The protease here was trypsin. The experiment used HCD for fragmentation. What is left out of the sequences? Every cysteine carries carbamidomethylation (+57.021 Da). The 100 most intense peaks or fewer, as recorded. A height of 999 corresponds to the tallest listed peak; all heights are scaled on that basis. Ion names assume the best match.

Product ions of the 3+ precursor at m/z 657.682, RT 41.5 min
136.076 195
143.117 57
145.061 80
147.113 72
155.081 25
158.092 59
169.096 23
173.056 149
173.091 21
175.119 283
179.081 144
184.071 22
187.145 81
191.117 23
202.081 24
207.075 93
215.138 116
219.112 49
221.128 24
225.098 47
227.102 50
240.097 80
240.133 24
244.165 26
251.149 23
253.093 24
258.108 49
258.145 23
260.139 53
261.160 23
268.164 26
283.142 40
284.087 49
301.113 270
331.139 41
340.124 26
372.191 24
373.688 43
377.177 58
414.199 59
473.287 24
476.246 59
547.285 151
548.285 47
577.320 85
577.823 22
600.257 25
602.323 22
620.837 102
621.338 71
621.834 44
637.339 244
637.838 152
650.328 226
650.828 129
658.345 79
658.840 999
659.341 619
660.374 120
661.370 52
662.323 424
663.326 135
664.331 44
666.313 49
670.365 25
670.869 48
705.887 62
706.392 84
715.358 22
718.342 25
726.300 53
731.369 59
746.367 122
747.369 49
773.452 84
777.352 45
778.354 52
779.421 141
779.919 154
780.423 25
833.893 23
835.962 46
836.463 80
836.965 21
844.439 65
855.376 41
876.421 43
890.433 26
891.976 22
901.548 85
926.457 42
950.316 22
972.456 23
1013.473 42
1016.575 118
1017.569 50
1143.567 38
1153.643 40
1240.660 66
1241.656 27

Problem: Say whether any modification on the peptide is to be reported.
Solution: Yes. Present: carbamylation on the N-terminus.

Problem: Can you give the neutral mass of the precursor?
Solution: Evaluating 3 × (m/z − 1.00728) gives 1970.024 Da.

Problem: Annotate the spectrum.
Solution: 175.119 = y1 +R, 377.177 = y3 +SD, 476.246 = y4 +V, 547.285 = y5 +A, 660.374 = y6 +L, 773.452 = y7 +L, 901.548 = y8 +K, 1016.575 = y9 +D, 1153.643 = y10 +H, 577.320 = y10^2, 1240.660 = y11 +S, 620.837 = y11^2, 670.365 = y12^2 +V, 705.887 = y13^2 +A, 779.421 = y14^2 +F, 835.962 = y15^2 +L, 173.056 = b1 +(carb)-E, 301.113 = b2 +Q, 414.199 = b3 +L, 731.369 = b6 +FAV, 158.092 = y1-17, 284.087 = b2-17, 145.061 = a1, 240.133 = int AVS-18, 258.145 = int AVS, 340.124 = int SHD, 548.285 = y5 M+1, 577.823 = y10^2 M+1, 621.338 = y11^2 M+1, 706.392 = y13^2 M+1, 779.919 = y14^2 M+1, 780.423 = y14^2 M+2, 836.463 = y15^2 M+1, 836.965 = y15^2 M+2, 1241.656 = y11 M+1

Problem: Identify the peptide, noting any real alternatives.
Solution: (carb)-EQLFAVSHDKLLAVSDR
Confidence in the match: 0.99
Competing matches: nothing close

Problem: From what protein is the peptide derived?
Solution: Presequence protease, mitochondrial (PITRM1, Q5JRX3), residues 991 to 1007.

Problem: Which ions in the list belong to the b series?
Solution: b1, b2, b3 and b6.

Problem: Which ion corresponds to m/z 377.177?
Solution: At m/z 377.177 the ion is y3, which denotes the last 3 residues (SDR), charge 1+.

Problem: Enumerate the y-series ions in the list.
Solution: y1, y3, y4, y5, y6, y7, y8, y9, y10, y11, y12, y13, y14 and y15.